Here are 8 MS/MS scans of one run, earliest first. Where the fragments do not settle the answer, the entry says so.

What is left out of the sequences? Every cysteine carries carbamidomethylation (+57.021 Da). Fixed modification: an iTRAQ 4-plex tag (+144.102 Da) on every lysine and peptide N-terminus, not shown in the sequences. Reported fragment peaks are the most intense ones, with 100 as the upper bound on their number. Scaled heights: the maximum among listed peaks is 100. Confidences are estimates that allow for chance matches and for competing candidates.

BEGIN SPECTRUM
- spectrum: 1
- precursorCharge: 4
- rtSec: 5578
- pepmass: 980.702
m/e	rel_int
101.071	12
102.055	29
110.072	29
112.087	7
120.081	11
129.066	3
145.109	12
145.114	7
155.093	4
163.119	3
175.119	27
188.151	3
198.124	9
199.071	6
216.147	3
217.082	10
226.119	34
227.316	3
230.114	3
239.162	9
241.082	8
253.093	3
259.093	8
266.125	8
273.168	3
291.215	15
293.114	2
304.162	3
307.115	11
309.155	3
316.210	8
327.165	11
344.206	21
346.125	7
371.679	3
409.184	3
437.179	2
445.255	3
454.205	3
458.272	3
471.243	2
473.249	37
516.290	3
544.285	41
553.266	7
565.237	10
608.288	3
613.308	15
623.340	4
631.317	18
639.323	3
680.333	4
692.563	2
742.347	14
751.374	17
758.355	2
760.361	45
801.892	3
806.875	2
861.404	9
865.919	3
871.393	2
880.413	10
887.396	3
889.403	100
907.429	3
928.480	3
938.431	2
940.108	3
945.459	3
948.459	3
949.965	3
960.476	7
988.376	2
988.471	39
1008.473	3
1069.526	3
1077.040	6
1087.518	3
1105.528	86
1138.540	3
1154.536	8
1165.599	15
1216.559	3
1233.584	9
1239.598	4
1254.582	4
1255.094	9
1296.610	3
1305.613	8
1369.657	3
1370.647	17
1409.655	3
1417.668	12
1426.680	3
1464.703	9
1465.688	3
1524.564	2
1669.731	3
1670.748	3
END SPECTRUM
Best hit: AGAEASEEVPQTSLSSARPGT[Phospho]PSDHQPQEATQFER, 40%; or AGAEASEEVPQTSLSS[Phospho]ARPGTPSDHQPQEATQFER, 25%; or AGAEASEEVPQTSLS[Phospho]SARPGTPSDHQPQEATQFER, 20%; or AGAEASEEVPQTS[Phospho]LSSARPGTPSDHQPQEATQFER, 5%
Peak identities (first sequence):
mz,ion
101.071,Q immonium
102.055,E immonium
110.072,H immonium
112.087,R-NH3 immonium
120.081,F immonium
129.066,internal GA
145.109,cleaved tag
175.119,y1
188.151,a1
199.071,internal SE-H2O
216.147,b1
217.082,internal SE
226.119,y3++
230.114,internal QT
241.082,internal EE-H2O
253.093,internal DH
259.093,internal EE
266.125,internal HQ
273.168,b2
304.162,y2
309.155,internal PQT-H2O
316.210,a3
327.165,internal PQT
344.206,b3
346.125,internal SEE
437.179,internal PSDH
445.255,a4
473.249,b4
516.290,a5
544.285,b5
553.266,y9++
565.237,internal PSDHQ
608.288,y10-H2O++
613.308,b6-H2O
631.317,b6
680.333,y5
742.347,b7-H2O
751.374,y6
760.361,b7
861.404,a8
871.393,b8-H2O
880.413,y7
889.403,b8
949.965,b18-NH3++
960.476,a9
988.471,b9
1008.473,y8
1077.040,b21-H3PO4++
1087.518,y9-H2O
1105.528,y9
1154.536,y21-H3PO4++
1233.584,y10
1296.610,b12-H2O
1370.647,y11
1417.668,y26-H3PO4++

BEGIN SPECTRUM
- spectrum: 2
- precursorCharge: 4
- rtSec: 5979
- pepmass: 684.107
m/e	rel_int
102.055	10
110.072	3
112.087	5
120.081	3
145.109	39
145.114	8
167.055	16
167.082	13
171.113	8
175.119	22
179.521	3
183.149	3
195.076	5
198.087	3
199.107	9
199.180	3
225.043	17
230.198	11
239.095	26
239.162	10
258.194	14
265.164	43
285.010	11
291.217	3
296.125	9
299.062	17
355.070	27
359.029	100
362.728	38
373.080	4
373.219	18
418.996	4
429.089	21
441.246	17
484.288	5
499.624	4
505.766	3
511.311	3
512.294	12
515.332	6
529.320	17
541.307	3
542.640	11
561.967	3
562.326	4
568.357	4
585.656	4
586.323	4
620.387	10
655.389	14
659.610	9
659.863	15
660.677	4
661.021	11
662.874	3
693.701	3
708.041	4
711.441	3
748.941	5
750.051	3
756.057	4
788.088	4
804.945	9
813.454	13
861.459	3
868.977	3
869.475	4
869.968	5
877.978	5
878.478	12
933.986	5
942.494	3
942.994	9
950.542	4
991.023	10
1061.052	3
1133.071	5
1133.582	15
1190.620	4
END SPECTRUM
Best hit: ILGSAS[Phospho]PEEEQEKPILDRPTR, 99%
Bond coverage: 12 of 20 | Residues the ladder does not order: L2-S4, A5-S6, Q11-E12, P14-D17, P19-T20
Peak identities:
mz,ion
102.055,E immonium
112.087,R-NH3 immonium
145.109,cleaved tag
175.119,y1
230.198,a1
258.194,b1
265.164,y4++
373.219,y3
484.288,y8++
499.624,y11+++
511.311,y4-H2O
512.294,y4-NH3
515.332,b4
529.320,y4
542.640,y12+++
568.357,b5-H2O
585.656,y13+++
620.387,y9++
655.389,b6-H3PO4
659.610,p-H3PO4++++
659.863,p-H3PO4++++ iso1
661.021,y15+++
748.941,y11++
804.945,y12-NH3++
813.454,y12++
868.977,y13-H2O++
869.475,y13-NH3++
877.978,y13++
933.986,y14-NH3++
942.494,y14++
950.542,y8-NH3
991.023,y15++
1061.052,y17-H3PO4++
1133.071,y19-H3PO4++

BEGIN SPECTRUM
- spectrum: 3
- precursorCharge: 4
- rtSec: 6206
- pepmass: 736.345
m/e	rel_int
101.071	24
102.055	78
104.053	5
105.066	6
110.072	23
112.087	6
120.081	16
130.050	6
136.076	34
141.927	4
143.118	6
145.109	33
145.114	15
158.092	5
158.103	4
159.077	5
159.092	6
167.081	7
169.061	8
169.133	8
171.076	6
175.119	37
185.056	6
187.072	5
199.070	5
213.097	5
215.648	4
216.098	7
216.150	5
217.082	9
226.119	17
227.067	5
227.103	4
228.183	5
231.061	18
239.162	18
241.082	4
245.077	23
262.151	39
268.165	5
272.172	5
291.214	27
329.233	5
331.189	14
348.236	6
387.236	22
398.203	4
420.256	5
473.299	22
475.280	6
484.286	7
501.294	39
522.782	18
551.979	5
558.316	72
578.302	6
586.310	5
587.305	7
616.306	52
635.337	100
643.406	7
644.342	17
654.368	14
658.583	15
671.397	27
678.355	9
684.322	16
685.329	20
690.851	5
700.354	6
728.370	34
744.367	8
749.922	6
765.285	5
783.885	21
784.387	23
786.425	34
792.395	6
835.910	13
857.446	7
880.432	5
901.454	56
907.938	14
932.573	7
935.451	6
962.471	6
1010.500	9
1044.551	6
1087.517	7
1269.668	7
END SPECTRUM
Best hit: WGLGLDDEGSSQGEPQSKS[Phospho]PQESR, 95%
Bond coverage: 11 of 23 | Residues the ladder does not order: G2-L3, E8-G9, S10-E14, P15-S19, P20-E22
Peak identities:
mz,ion
101.071,Q immonium
102.055,E immonium
112.087,R-NH3 immonium
145.109,cleaved tag
158.092,y1-NH3
159.077,internal EG-CO
159.092,W immonium
169.061,internal EG-H2O
175.119,y1
187.072,internal EG
199.070,internal ES-H2O
216.098,internal SQ
217.082,internal ES
226.119,internal PQ
227.067,internal DE-H2O
227.103,internal EP
231.061,internal DD
245.077,internal DE
262.151,y2
331.189,b1
473.299,a3
501.294,b3
522.782,y8-H3PO4++
558.316,b4
616.306,y5
635.337,y10-H3PO4++
643.406,a5
671.397,b5
684.322,y10++
685.329,y6-H3PO4
728.370,y12-H3PO4++
765.285,y6-H2O
786.425,b6
792.395,y13-H3PO4++
835.910,y14-H3PO4++
901.454,b7
907.938,y16-H3PO4++
1044.551,y8-H3PO4
1087.517,b9
1269.668,y10-H3PO4

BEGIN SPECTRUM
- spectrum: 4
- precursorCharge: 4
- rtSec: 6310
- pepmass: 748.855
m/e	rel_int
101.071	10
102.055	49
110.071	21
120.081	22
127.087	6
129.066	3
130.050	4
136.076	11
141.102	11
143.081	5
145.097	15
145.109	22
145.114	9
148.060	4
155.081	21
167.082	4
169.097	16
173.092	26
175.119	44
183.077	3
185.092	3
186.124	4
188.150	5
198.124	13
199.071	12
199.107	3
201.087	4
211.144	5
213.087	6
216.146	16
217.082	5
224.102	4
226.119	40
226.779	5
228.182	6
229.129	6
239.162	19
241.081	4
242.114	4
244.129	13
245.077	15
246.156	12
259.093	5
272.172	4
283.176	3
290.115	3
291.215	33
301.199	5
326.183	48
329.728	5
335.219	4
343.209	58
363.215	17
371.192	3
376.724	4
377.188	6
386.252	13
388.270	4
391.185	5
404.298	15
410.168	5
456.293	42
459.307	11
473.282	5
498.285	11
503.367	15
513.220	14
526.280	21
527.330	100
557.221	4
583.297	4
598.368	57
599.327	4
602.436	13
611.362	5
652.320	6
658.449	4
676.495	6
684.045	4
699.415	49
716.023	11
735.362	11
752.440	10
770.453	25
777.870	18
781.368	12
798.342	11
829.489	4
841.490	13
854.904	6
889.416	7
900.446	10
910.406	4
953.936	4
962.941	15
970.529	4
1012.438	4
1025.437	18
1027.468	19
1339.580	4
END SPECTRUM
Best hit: AFYGS[Phospho]EEDEAKGPGSEEAATAALPAR, 99%
Bond coverage: 15 of 25 | Residues the ladder does not order: S5-K11, G12-E16
Peak identities:
mz,ion
102.055,E immonium
120.081,F immonium
127.087,internal GP-CO
136.076,Y immonium
141.102,internal PA-CO
143.081,internal AA
145.097,internal AT-CO
145.109,cleaved tag
155.081,internal GP
169.097,internal PA
173.092,internal AT
175.119,y1
183.077,internal EA-H2O
188.150,a1
199.071,internal SE-H2O
201.087,internal EA
211.144,internal LP
216.146,b1
217.082,internal SE
224.102,internal PGS-H2O
226.119,internal AAT-H2O
229.129,y2-NH3
241.081,internal EE-H2O
242.114,internal PGS
244.129,internal AAT
245.077,internal ED
246.156,y2
259.093,internal EE
326.183,y3-NH3
335.219,a2
343.209,y3
363.215,b2
376.724,y8-H2O++
456.293,y4
473.282,internal EAK
498.285,a3
526.280,b3
527.330,y5
583.297,b4
598.368,y6
652.320,b5-H3PO4
699.415,y7
752.440,y8-H2O
770.453,y8
777.870,b12-H3PO4++
781.368,b6-H3PO4
798.342,b11++
841.490,y9
854.904,b14-H3PO4++
910.406,b7-H3PO4
962.941,b16-H3PO4++
970.529,y10
1025.437,b8-H3PO4
1027.468,b17-H3PO4++

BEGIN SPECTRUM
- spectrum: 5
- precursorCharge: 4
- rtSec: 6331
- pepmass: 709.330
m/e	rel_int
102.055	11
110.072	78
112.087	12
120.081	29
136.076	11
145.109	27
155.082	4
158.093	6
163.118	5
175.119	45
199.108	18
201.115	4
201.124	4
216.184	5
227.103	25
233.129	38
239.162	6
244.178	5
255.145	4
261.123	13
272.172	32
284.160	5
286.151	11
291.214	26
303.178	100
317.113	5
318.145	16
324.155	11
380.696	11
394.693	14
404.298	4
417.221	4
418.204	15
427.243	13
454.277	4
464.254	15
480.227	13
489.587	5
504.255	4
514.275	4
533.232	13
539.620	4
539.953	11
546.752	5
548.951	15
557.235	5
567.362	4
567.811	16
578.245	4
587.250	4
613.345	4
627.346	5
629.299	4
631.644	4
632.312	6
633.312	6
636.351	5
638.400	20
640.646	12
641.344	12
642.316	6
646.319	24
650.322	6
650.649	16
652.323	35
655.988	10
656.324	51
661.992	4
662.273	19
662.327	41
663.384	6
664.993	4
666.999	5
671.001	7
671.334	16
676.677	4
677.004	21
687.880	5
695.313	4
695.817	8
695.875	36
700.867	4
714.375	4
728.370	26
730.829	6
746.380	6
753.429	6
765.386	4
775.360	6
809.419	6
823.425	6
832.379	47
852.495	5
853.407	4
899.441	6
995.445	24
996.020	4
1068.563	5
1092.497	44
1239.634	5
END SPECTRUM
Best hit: VGGS[Phospho]SVDLHRFHPEPYGLEDDQR, 85%; or VGGSS[Phospho]VDLHRFHPEPYGLEDDQR, 15%
Bond coverage: 10 of 22 | Residues the ladder does not order: G2-E14
Peak identities (first sequence):
mz,ion
102.055,E immonium
110.072,H immonium
112.087,R-NH3 immonium
120.081,F immonium
136.076,Y immonium
145.109,cleaved tag
158.093,y1-NH3
175.119,y1
216.184,a1
244.178,b1
286.151,y2-NH3
303.178,y2
318.145,internal PYG
324.155,internal PEP
418.204,y3
427.243,b4-H3PO4
514.275,b5-H3PO4
533.232,y4
546.752,y9++
567.811,b10-H3PO4++
613.345,b6-H3PO4
641.344,b11-H3PO4++
662.273,y5
728.370,b7-H3PO4
775.360,y6
832.379,y7
995.445,y8
1092.497,y9

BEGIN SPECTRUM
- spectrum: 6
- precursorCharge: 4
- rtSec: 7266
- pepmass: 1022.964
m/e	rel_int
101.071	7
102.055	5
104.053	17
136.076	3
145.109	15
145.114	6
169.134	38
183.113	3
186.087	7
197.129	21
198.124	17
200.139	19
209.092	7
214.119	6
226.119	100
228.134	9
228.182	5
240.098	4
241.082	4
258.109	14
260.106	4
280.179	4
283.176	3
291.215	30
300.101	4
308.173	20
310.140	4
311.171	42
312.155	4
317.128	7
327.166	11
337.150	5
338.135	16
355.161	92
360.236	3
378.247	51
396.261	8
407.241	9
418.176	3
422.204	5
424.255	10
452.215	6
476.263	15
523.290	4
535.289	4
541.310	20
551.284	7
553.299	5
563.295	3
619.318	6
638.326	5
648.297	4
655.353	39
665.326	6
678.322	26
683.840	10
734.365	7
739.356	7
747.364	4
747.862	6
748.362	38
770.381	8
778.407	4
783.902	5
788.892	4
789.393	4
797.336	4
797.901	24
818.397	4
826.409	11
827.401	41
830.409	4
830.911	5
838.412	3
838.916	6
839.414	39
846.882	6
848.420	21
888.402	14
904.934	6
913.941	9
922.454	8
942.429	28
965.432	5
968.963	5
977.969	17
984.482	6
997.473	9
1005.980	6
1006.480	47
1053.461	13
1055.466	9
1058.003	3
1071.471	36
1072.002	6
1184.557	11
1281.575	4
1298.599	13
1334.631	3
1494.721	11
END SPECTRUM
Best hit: YVS[Phospho]SDGTEKEEVTMQGMPQEPVNIEDGDNYSK, 80%; or YVSS[Phospho]DGTEKEEVTMQGMPQEPVNIEDGDNYSK, 15%
Peak identities (first sequence):
mz,ion
101.071,Q immonium
102.055,E immonium
104.053,M immonium
136.076,Y immonium
145.109,cleaved tag
169.134,internal PV-CO
186.087,internal QG
197.129,internal PV
198.124,internal PQ-CO
200.139,internal NI-CO
214.119,internal VN
226.119,internal PQ
228.134,internal NI
240.098,internal QE-H2O
258.109,internal QE
260.106,internal MQ
280.179,a1
291.215,y1
308.173,b1
311.171,internal PVN
317.128,internal MQG
337.150,internal PQE-H2O
355.161,internal PQE
360.236,y2-H2O
378.247,y2
407.241,b2
418.176,internal TMQG
424.255,internal PVNI
452.215,internal PQEP
476.263,b3-H3PO4
541.310,y3
551.284,internal PQEPV
553.299,internal PVNIE
563.295,b4-H3PO4
619.318,b9-H3PO4++
638.326,y4-NH3
655.353,y4
665.326,internal PQEPVN
678.322,b5-H3PO4
683.840,b10-H3PO4++
739.356,y12-NH3++
747.862,y12++
748.362,b11-H3PO4++
770.381,y5
797.901,b12-H3PO4++
827.401,y6
846.882,b12++
848.420,b13-H3PO4++
888.402,b13-H2O++
913.941,b14-H3PO4++
942.429,y7
965.432,b8-H3PO4
977.969,b15-H3PO4++
1006.480,b16-H3PO4++
1053.461,y8-H2O
1055.466,b16++
1071.471,y8
1072.002,b17-H3PO4++
1184.557,y9
1281.575,y10-NH3
1298.599,y10
1494.721,y12

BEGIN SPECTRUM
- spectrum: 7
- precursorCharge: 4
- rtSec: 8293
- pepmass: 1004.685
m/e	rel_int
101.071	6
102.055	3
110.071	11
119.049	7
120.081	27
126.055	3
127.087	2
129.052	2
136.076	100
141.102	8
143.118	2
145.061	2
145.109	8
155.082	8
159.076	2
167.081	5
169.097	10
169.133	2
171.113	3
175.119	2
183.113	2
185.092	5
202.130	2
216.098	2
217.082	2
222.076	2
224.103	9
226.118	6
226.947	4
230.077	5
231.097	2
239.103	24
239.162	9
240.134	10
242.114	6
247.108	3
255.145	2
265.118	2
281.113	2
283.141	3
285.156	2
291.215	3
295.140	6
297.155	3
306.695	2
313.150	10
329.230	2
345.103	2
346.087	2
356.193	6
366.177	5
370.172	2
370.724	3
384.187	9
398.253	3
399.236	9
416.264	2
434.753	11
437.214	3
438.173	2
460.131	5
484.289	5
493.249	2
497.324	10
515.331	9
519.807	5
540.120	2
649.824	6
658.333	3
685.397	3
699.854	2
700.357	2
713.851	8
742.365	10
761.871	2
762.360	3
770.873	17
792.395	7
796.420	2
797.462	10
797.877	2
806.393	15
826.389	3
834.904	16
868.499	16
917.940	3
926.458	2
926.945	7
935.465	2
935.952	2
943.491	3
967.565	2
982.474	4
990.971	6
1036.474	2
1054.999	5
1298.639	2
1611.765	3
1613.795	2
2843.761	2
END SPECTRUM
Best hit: GFGSFRFPSGNQGGAGPSQGSGGGTGGSVYTEDNDDDLYG, 90%
Bond coverage: 13 of 39 | Residues the ladder does not order: F2-S4, F5-R6, P8-N11, P17-S18, G20-L38, Y39-G40
Peak identities:
mz,ion
101.071,Q immonium
102.055,E immonium
120.081,F immonium
127.087,internal GP-CO
136.076,Y immonium
145.061,internal GS
145.109,cleaved tag
155.082,internal GP
159.076,internal GT
167.081,internal PS-H2O
185.092,internal PS
202.130,b1
216.098,internal SQ
224.103,internal PSG-H2O
226.118,internal AGP
230.077,internal DN
231.097,internal TE
239.103,y2
242.114,internal PSG
247.108,internal YT-H2O
265.118,internal YT
283.141,internal GAGP
295.140,internal PSQ-H2O
313.150,internal PSQ
345.103,internal DND
346.087,internal DDD
370.172,internal GPSQ
460.131,internal DNDD
493.249,b4
649.824,b11++
713.851,b12++
742.365,b13++
761.871,b14-H2O++
762.360,b14-NH3++
770.873,b14++
796.420,b6
797.877,b15-NH3++
806.393,b15++
826.389,b16-NH3++
834.904,b16++
917.940,b18-H2O++
926.458,b7-NH3
926.945,b18++
943.491,b7
990.971,b19++
1298.639,b11
1611.765,b15

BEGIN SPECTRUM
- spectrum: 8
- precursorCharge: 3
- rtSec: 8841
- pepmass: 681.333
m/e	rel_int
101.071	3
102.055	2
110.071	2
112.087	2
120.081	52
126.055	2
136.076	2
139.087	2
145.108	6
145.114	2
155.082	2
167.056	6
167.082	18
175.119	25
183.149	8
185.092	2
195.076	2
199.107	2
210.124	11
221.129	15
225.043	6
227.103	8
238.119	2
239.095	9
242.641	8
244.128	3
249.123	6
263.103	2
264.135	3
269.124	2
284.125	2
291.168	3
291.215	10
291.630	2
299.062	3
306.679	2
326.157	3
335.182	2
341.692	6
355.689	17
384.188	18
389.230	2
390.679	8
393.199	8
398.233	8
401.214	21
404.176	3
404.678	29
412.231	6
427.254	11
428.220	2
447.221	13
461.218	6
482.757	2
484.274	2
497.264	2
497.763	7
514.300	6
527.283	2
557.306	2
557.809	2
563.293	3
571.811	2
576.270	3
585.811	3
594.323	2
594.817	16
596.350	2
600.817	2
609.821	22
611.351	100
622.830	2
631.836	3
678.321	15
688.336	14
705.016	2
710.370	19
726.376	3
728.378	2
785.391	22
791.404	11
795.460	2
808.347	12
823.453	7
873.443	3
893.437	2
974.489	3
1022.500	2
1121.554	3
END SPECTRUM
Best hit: RGS[Phospho]GPEIFTFDPLPER, 99%
Bond coverage: 10 of 15 | Residues the ladder does not order: R1-G4, P5-E6, P14-E15
Peak identities:
mz,ion
102.055,E immonium
112.087,R-NH3 immonium
120.081,F immonium
145.108,cleaved tag
155.082,internal GP
175.119,y1
199.107,internal PE-CO
221.129,internal FT-CO
227.103,internal PE
242.641,b4-H3PO4++
249.123,internal FT
263.103,internal FD
284.125,internal GPE
291.168,b5-H3PO4++
291.630,b4++
355.689,b6-H3PO4++
384.188,y3-NH3
401.214,y3
404.678,b6++
412.231,b7-H3PO4++
427.254,b3-H3PO4
428.220,y7-H2O++
461.218,b7++
484.274,b4-H3PO4
497.264,y4-NH3
514.300,y4
576.270,b9-H2O++
594.323,y5-NH3
609.821,b10-H3PO4++
611.351,y5
710.370,b6-H3PO4
726.376,y6
808.347,b6
823.453,b7-H3PO4
873.443,y7
974.489,y8
1121.554,y9

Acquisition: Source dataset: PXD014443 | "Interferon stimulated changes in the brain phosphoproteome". Sample source (organism): Mus musculus. The sample: material: primary astrocytes; extract: singly phosphorylated peptides; fraction: 2. Proteins were subjected to digestion with trypsin. Instrument for these spectra: Q Exactive.